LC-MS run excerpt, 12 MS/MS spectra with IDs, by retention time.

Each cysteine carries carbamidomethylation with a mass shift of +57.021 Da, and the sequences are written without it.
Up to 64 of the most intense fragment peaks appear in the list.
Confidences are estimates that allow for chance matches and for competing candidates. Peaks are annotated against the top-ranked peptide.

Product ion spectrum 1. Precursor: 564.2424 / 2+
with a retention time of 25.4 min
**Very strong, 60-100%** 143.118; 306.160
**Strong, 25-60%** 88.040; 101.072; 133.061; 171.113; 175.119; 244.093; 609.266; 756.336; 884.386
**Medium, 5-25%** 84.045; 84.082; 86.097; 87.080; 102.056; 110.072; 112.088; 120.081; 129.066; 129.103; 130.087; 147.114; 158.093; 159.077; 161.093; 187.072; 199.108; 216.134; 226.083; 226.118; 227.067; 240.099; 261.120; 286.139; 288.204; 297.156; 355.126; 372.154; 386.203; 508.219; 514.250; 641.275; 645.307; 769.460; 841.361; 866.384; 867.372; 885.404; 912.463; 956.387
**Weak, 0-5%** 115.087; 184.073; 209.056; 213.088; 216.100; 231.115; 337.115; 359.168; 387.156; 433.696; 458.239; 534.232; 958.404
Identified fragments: {"175.119": "y1 +R", "306.160": "y2 +M", "508.219": "y4 +SD", "609.266": "y5 +T", "756.336": "y6 +F", "884.386": "y7 +Q", "244.093": "b2 +DQ", "372.154": "b3 +Q", "158.093": "y1-NH3", "866.384": "y7-H2O", "867.372": "y7-NH3", "433.696": "y7-H2O++", "226.083": "b2-H2O", "227.067": "b2-NH3", "355.126": "b3-NH3", "88.040": "a1", "216.100": "a2", "84.045": "Imm-Q-NH3", "101.072": "Imm-Q", "112.088": "Imm-R-NH3", "120.081": "Imm-F"}
Proposed peptides:
1. DQQFTSDMR, probability 0.99
Modified residues: none; Formula: C45H70N14O18S; Precursor mass error: -1.0 ppm; Share of listed intensity explained: 46%; Bonds covered: 6 of 8; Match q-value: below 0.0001; Protein match: Aminopeptidase N (Pden_4053, A1B9C5); Residues whose order the peaks leave open: D1-Q2, S6-D7

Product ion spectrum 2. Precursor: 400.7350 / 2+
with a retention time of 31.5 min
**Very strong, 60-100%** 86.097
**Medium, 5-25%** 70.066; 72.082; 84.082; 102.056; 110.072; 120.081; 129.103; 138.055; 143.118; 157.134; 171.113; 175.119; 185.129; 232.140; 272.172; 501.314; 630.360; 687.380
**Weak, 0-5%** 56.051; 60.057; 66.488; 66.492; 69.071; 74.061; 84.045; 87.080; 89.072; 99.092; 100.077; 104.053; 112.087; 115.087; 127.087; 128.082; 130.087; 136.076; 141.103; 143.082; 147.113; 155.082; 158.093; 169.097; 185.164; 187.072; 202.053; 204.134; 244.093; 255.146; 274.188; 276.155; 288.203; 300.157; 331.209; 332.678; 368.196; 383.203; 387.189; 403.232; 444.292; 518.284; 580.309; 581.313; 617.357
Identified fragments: {"175.119": "y1 +R", "232.140": "y2 +G", "331.209": "y3 +V", "444.292": "y4 +L", "501.314": "y5 +G", "630.360": "y6 +E", "687.380": "y7 +G", "171.113": "b2 +LG", "300.157": "b3 +E", "158.093": "y1-NH3", "143.118": "a2", "187.072": "int GE", "244.093": "int GEG", "72.082": "Imm-V", "84.045": "Imm-E-H2O", "86.097": "Imm-L/I", "102.056": "Imm-E", "112.087": "Imm-R-NH3"}
Proposed peptides:
1. LGEGLVGR, probability 0.99
Modified residues: none; Formula: C34H61N11O11; Precursor mass error: +0.3 ppm; Share of listed intensity explained: 55%; Bonds covered: 7 of 7; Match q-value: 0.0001; Protein match: phosphoenolpyruvate--protein phosphotransferase (Pden_0863, A1B0D0); Residues whose order the peaks leave open: none

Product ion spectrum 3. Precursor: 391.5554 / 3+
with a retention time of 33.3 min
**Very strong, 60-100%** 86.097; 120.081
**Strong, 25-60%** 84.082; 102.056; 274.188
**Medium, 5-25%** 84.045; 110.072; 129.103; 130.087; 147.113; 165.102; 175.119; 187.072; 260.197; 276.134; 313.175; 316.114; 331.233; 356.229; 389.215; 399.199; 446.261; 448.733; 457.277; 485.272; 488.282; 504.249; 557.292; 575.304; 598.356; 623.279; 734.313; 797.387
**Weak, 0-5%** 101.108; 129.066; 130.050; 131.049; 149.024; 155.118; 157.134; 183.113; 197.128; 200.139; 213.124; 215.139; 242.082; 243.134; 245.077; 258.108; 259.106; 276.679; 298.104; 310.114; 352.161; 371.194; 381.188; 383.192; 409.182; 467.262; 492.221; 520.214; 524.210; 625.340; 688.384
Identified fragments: {"147.113": "y1 +K", "260.197": "y2 +I", "331.233": "y3 +A", "446.261": "y4 +D", "575.304": "y5 +E", "688.384": "y6 +L", "356.229": "b4", "485.272": "b5 +E", "598.356": "b6 +L", "129.103": "y1-H2O", "130.087": "y1-NH3", "557.292": "y5-H2O", "467.262": "b5-H2O", "101.108": "a1", "457.277": "a5", "258.108": "int AGE", "298.104": "int EDA-H2O", "316.114": "int EDA", "371.194": "int AGEL", "84.045": "Imm-E-H2O", "84.082": "Imm-K-NH3", "86.097": "Imm-L/I", "102.056": "Imm-E"}
Proposed peptides:
1. KVAGELEDAIK, probability 0.98
Modified residues: none; Formula: C51H89N13O18; Precursor mass error: -0.4 ppm; Share of listed intensity explained: 50%; Bonds covered: 7 of 10; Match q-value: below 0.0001; Protein match: ATP synthase subunit alpha (atpA, A1B8N8); Residues whose order the peaks leave open: K1-G4
Apparently also in the isolation window: FQVGDHVDVR, 3+, precursor 391.20. Ions: y1 175.119, y2 274.188, b2 276.134, y3 389.215, y4 488.282, y5 625.340, y7 797.387

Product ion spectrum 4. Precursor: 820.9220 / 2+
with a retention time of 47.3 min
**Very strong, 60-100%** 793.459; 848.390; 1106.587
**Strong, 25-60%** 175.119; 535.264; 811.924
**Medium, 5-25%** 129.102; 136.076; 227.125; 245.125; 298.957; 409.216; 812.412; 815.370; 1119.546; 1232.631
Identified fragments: {"175.119": "y1 +R", "409.216": "y3 +FS", "793.459": "y7", "1106.587": "y10 +PTD", "535.264": "b4", "848.390": "b7 +PTD", "1119.546": "b10 +ATV", "1232.631": "b11 +I", "245.125": "y2-NH3", "811.924": "p-H2O++", "812.412": "p-NH3++", "136.076": "Imm-Y"}
Proposed peptides:
1. YSQRPTDATVIFSR, probability 0.90
Modified residues: none; Formula: C72H113N21O23; Precursor mass error: -1.4 ppm; Share of listed intensity explained: 93%; Bonds covered: 5 of 13; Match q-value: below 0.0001; Protein match: Ribosome hibernation promoting factor (hpf, A1B597); Residues whose order the peaks leave open: Y1-R4, P5-D7, A8-V10, F12-S13

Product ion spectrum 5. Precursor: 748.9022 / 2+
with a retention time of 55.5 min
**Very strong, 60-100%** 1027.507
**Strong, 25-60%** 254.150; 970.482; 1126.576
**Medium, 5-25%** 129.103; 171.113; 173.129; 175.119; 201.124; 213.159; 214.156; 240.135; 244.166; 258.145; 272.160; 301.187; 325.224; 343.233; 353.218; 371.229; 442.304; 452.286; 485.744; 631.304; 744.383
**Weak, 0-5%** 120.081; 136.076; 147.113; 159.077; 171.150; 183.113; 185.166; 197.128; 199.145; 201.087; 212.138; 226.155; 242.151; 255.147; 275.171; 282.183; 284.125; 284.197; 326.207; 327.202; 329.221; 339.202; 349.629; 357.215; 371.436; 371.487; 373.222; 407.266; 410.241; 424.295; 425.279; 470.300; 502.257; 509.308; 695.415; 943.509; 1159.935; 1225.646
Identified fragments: {"175.119": "y1 +R", "373.222": "y3 +TP", "502.257": "y4 +E", "631.304": "y5 +E", "744.383": "y6 +I", "970.482": "y8 +PE", "485.744": "y8++", "1027.507": "y9 +G", "1126.576": "y10 +V", "171.113": "b2 +LG", "272.160": "b3 +T", "371.229": "b4 +V", "470.300": "b5 +V", "1225.646": "b12", "255.147": "y2-NH3", "254.150": "b3-H2O", "353.218": "b4-H2O", "452.286": "b5-H2O", "509.308": "b6-H2O", "244.166": "a3", "343.233": "a4", "442.304": "a5", "159.077": "int GT", "171.150": "int VV-CO", "173.129": "int TV-CO", "183.113": "int TV-H2O", "199.145": "int VV", "201.124": "int TV", "240.135": "int GTV-H2O", "258.145": "int GTV", "284.125": "int GPE", "357.215": "int GTVV"}
Proposed peptides:
1. LGTVVGPEIEETPR, probability 0.99
Modified residues: none; Formula: C65H109N17O23; Precursor mass error: +1.1 ppm; Share of listed intensity explained: 75%; Bonds covered: 11 of 13; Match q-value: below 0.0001; Protein match: Surface antigen (D15) (Pden_2679, A1B5H2); Residues whose order the peaks leave open: L1-G2, P7-E8

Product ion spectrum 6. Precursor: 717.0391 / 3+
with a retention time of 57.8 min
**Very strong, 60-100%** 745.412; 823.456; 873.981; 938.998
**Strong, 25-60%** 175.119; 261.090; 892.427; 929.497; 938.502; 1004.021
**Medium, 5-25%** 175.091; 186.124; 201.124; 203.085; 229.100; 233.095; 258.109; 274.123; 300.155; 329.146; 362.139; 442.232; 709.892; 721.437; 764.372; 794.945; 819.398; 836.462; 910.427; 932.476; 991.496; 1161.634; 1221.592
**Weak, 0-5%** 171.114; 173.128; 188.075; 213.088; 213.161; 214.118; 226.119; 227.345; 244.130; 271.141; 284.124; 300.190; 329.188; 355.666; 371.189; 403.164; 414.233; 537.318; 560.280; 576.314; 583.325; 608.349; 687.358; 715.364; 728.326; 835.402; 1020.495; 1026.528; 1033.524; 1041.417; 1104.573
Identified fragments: {"175.119": "y1 +R", "537.318": "y4 +AYK", "608.349": "y5 +A", "721.437": "y6 +I", "836.462": "y7 +D", "1161.634": "y10 +PLD", "709.892": "y12++ +TR", "745.412": "y13++ +A", "794.945": "y14++ +V", "823.456": "y15++ +G", "873.981": "y16++ +T", "938.502": "y17++ +E", "1004.021": "y18++ +M", "274.123": "b3 +AAM", "403.164": "b4 +E", "929.497": "y17-H2O++", "171.114": "int VA", "175.091": "int AM-CO", "203.085": "int AM", "233.095": "int ME-CO", "261.090": "int ME", "300.155": "int DIA", "362.139": "int MET", "938.998": "y17++ iso1"}
Proposed peptides:
1. AAMETGVATRPLDDIAAYKR, probability 0.99
Modified residues: none; Formula: C92H153N27O30S; Precursor mass error: -2.0 ppm; Share of listed intensity explained: 68%; Bonds covered: 13 of 19; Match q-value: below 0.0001; Protein match: Malate dehydrogenase (Oxaloacetate-decarboxylating) (NADP(+))., Phosphate acetyltransferase (Pden_2224, A1B472); Residues whose order the peaks leave open: T9-R10, P11-D13, A17-K19
Apparently also in the isolation window: AADALVGAGFGAAGER, 2+, precursor 716.86. Ions: b3 258.109, b4 329.146, b5 442.232, y6 560.280, y8 764.372, y9 835.402, y10 892.427, y11 991.496

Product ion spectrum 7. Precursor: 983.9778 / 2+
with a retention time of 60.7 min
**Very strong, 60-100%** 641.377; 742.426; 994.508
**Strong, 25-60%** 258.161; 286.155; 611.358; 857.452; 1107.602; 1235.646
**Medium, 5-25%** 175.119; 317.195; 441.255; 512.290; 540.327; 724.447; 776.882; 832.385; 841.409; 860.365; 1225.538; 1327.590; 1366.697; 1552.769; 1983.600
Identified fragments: {"175.119": "y1 +R", "317.195": "y3 +AA", "641.377": "y7", "742.426": "y8 +T", "857.452": "y9 +D", "994.508": "y10 +H", "1107.602": "y11 +I", "1235.646": "y13 +GA", "1366.697": "y14 +M", "1552.769": "y16 +GE", "776.882": "y16++", "841.409": "y17++ +E", "286.155": "b2 +VW", "860.365": "b8", "1225.538": "b11 +IHD", "832.385": "y17-H2O++", "258.161": "a2"}
Proposed peptides:
1. VWEGEMGAIHDTPGGLAAR, probability 0.99
Modified residues: none; Formula: C85H131N25O27S; Precursor mass error: +2.2 ppm; Share of listed intensity explained: 85%; Bonds covered: 11 of 18; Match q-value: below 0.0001; Protein match: Chitooligosaccharide deacetylase (Pden_3795, A1B8L7); Residues whose order the peaks leave open: V1-W2, G4-E5, G7-A8, P13-L16

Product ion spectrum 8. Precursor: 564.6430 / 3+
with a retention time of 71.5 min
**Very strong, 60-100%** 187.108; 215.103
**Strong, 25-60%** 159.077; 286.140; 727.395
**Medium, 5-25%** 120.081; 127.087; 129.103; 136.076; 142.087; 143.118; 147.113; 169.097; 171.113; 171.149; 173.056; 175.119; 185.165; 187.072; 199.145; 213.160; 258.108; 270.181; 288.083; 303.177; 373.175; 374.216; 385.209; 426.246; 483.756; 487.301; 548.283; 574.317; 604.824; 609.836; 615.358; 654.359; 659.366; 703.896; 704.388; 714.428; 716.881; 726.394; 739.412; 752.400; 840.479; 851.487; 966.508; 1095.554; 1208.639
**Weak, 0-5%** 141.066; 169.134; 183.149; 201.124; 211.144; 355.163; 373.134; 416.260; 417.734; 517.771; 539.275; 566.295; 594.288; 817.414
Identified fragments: {"175.119": "y1 +R", "303.177": "y2 +Q", "374.216": "y3 +A", "487.301": "y4 +L", "615.358": "y5 +Q", "714.428": "y6 +V", "851.487": "y7 +H", "426.246": "y7++", "966.508": "y8 +D", "483.756": "y8++", "1095.554": "y9 +E", "548.283": "y9++", "1208.639": "y10 +I", "604.824": "y10++", "654.359": "y11++ +V", "703.896": "y12++ +V", "739.412": "y13++ +A", "215.103": "b2 +DV", "286.140": "b3 +A", "385.209": "b4 +V", "417.734": "y7-NH3++", "187.108": "a2", "143.118": "int VA-CO", "171.113": "int VA", "171.149": "int VV-CO", "185.165": "int VI-CO", "199.145": "int VV", "213.160": "int VI", "270.181": "int VAV"}
Proposed peptides:
1. DVAVVIEDHVQLAQR, probability 0.99
Modified residues: none; Formula: C73H122N22O24; Precursor mass error: +4.1 ppm; Share of listed intensity explained: 64%; Bonds covered: 13 of 14; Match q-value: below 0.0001; Protein match: Thiamine monophosphate synthase (Pden_3697, A1B8C0); Residues whose order the peaks leave open: D1-V2

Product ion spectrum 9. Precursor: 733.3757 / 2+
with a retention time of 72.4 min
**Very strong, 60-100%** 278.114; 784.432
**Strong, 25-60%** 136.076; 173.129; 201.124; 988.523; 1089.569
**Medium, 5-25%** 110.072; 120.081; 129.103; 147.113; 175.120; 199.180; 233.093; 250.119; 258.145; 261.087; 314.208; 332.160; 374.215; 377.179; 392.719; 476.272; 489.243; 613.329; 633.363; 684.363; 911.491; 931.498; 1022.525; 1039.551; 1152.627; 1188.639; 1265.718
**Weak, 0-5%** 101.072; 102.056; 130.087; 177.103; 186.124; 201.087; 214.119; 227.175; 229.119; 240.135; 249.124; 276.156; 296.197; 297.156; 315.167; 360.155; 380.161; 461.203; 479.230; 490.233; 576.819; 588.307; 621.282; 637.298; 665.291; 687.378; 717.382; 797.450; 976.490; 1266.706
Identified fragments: {"175.120": "y1 +R", "374.215": "y4 +AAG", "489.243": "y5 +D", "588.307": "y6 +V", "687.378": "y7 +V", "784.432": "y8 +P", "392.719": "y8++", "931.498": "y9 +F", "988.523": "y10 +G", "1089.569": "y11 +T", "1188.639": "y12 +V", "278.114": "b2 +YN", "377.179": "b3 +V", "261.087": "b2-NH3", "360.155": "b3-NH3", "461.203": "b4-NH3", "665.291": "b6-NH3", "250.119": "a2", "186.124": "int NV-CO", "214.119": "int NV", "240.135": "int VTG-H2O", "258.145": "int VTG", "296.197": "int PVV", "297.156": "int NVT-H2O", "315.167": "int NVT", "120.081": "Imm-F", "136.076": "Imm-Y"}
Proposed peptides:
1. YNVTGFPVVDAAGR, probability 0.99
Modified residues: none; Formula: C66H100N18O20; Precursor mass error: +0.5 ppm; Share of listed intensity explained: 63%; Bonds covered: 10 of 13; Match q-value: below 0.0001; Protein match: Inosine-5'-monophosphate dehydrogenase (guaB, A1AZL0); Residues whose order the peaks leave open: Y1-N2, A11-G13
Apparently also in the isolation window: TVLLQNIAHSIEK, 2+, precursor 733.42. Ions: y1 147.113, b2 201.124, y2 276.156, b3 314.208, y4 476.272, y5 613.329, y7 797.450, y8 911.491, y9 1039.551, y11 1265.718

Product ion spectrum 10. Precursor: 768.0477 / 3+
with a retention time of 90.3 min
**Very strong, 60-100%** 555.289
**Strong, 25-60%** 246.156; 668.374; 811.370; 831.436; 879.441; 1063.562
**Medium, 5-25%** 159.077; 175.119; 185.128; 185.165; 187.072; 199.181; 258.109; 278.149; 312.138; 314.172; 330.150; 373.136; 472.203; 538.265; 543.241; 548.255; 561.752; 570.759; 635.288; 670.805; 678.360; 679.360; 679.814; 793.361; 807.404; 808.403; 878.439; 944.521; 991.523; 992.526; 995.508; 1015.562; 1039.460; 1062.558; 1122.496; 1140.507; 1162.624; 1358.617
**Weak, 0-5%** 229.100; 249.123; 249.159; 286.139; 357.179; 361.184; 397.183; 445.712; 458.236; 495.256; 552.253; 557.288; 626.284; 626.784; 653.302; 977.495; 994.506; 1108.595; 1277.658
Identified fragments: {"175.119": "y1 +R", "246.156": "y2 +A", "361.184": "y3 +D", "458.236": "y4 +P", "555.289": "y5 +P", "278.149": "y5++", "668.374": "y6 +L", "831.436": "y7 +Y", "944.521": "y8 +I", "1015.562": "y9 +A", "1162.624": "y10 +F", "552.253": "b5", "653.302": "b6 +T", "811.370": "b8 +GT", "1039.460": "b10 +PM", "1140.507": "b11 +T", "570.759": "b11++", "1358.617": "b13 +FA", "679.814": "b13++", "538.265": "y5-NH3", "635.288": "b6-H2O", "793.361": "b8-H2O", "397.183": "b8-H2O++", "445.712": "b9-H2O++", "1122.496": "b11-H2O", "561.752": "b11-H2O++", "670.805": "b13-H2O++", "159.077": "int TG", "185.128": "int AI", "229.100": "int PM", "249.123": "int TF", "312.138": "int TPM-H2O", "330.150": "int TPM", "357.179": "int TGTP", "548.255": "int PMTFA"}
Proposed peptides:
1. HQSQATGTPMTFAIYLPPDAR, probability 0.99
Modified residues: none; Formula: C102H156N28O31S; Precursor mass error: +0.0 ppm; Share of listed intensity explained: 64%; Bonds covered: 14 of 20; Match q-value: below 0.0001; Protein match: S-formylglutathione hydrolase (fghA, A1AXZ2); Residues whose order the peaks leave open: H1-A5, G7-T8, P9-M10
Apparently also in the isolation window: DAADVAIAEGFAVER, 2+, precursor 767.38. Ions: b2 187.072, b3 258.109, b4 373.136, b5 472.203, b6 543.241, y6 678.360, y7 807.404, y8 878.439, y9 991.523, y10 1062.558

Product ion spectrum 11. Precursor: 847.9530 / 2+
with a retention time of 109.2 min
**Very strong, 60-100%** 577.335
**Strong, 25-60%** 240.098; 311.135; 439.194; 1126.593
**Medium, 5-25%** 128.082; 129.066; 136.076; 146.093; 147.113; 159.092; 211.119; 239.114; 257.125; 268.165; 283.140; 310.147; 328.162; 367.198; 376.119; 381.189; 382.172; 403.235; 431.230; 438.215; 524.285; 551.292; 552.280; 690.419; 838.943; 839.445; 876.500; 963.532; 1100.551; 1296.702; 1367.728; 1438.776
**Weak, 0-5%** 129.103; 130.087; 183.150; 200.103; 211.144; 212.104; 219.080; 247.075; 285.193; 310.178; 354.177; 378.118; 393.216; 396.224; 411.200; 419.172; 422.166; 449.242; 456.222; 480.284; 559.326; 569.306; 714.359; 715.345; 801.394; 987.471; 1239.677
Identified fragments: {"147.113": "y1 +K", "310.178": "y2 +Y", "367.198": "y3 +G", "480.284": "y4 +L", "577.335": "y5 +P", "690.419": "y6 +L", "876.500": "y7 +W", "963.532": "y8 +S", "1126.593": "y9 +Y", "1239.677": "y10 +I", "1296.702": "y11 +G", "1367.728": "y12 +A", "1438.776": "y13 +A", "257.125": "b2 +QQ", "328.162": "b3 +A", "456.222": "b5 +AG", "569.306": "b6 +I", "129.103": "y1-H2O", "130.087": "y1-NH3", "239.114": "b2-H2O", "240.098": "b2-NH3", "311.135": "b3-NH3", "381.189": "b4-H2O", "382.172": "b4-NH3", "438.215": "b5-H2O", "439.194": "b5-NH3", "551.292": "b6-H2O", "552.280": "b6-NH3", "714.359": "b7-H2O", "715.345": "b7-NH3", "801.394": "b8-H2O", "987.471": "b9-H2O", "1100.551": "b10-H2O", "838.943": "p-H2O++", "129.066": "int AG", "183.150": "int LP-CO", "200.103": "int QA", "211.144": "int LP", "268.165": "int PLG", "431.230": "int PLGY", "136.076": "Imm-Y", "159.092": "Imm-W", "839.445": "p-H2O++ iso1"}
Proposed peptides:
1. QQAAGIYSWLPLGYK, probability 0.99
Modified residues: none; Formula: C81H119N19O21; Precursor mass error: +5.1 ppm; Share of listed intensity explained: 84%; Bonds covered: 13 of 14; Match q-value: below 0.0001; Protein match: Proline--tRNA ligase (proS, A1B1L0); Residues whose order the peaks leave open: none

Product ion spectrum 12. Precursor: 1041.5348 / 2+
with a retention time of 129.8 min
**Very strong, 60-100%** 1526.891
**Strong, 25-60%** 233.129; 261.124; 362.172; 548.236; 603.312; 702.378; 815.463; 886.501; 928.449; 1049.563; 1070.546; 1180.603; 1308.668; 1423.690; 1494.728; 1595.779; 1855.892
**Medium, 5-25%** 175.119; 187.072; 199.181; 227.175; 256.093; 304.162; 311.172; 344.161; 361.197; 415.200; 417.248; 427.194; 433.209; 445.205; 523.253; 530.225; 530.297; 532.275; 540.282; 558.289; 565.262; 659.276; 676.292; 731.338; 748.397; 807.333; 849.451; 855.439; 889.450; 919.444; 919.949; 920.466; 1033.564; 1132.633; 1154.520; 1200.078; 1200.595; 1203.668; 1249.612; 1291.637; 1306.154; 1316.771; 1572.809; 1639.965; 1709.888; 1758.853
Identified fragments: {"175.119": "y1 +R", "304.162": "y2 +E", "417.248": "y3 +I", "532.275": "y4 +D", "603.312": "y5 +A", "702.378": "y6 +V", "815.463": "y7 +L", "886.501": "y8 +A", "1049.563": "y9 +Y", "1180.603": "y10 +M", "1308.668": "y11 +Q", "1423.690": "y12 +D", "1494.728": "y13 +A", "1595.779": "y14 +T", "1758.853": "y15 +Y", "1855.892": "y16 +P", "928.449": "y16++", "227.175": "b2 +IL", "1291.637": "y11-NH3", "919.444": "y16-H2O++", "199.181": "a2", "187.072": "int AD", "233.129": "int PY-CO", "261.124": "int PY", "344.161": "int PYT-H2O", "362.172": "int PYT", "433.209": "int PYTA", "548.236": "int PYTAD", "676.292": "int PYTADQ", "919.949": "y16-H2O++ iso1"}
Proposed peptides:
1. ILPYTADQMYALVADIER, probability 0.99
Modified residues: none; Formula: C94H148N22O29S; Precursor mass error: +2.3 ppm; Share of listed intensity explained: 65%; Bonds covered: 16 of 17; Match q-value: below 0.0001; Protein match: Cyclase/dehydrase (Pden_3870, A1B8U2); Residues whose order the peaks leave open: none

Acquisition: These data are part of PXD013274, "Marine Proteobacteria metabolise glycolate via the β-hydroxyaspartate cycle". The sample derives from Paracoccus denitrificans PD1222. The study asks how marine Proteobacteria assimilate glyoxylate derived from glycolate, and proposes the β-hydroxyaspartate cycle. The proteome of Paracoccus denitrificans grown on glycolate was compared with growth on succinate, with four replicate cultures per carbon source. Experimental condition: strain: PD1222; material: cells; time: mid-exponential phase; extract: SDS lysate, tryptic peptides (SP3). The proteins underwent trypsin digestion. The mass spectrometer was Q Exactive.